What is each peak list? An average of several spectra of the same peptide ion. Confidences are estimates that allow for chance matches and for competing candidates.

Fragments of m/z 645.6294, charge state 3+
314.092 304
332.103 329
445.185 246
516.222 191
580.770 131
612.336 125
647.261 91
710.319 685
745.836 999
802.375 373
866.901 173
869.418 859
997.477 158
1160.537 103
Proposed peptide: DSEIAMGAYQPC[+57.0215]HLNTK 0.99
Modifications: carbamidomethylation on C12 | Calculated monoisotopic mass: 1933.8662 Da
Annotated peaks:
y13(2+)	745.836
y7	869.418
y12(2+)	710.319
y14(2+)	802.375
b3	332.103
b3-H2O	314.092
b4	445.185
b5	516.222
y15(2+)	866.901
y8	997.477
y9(2+)	580.770
y5	612.336
y9	1160.537
b6	647.261

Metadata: In terms of species, the sample is from Zea mays. The peptide ions were fragmented by CID.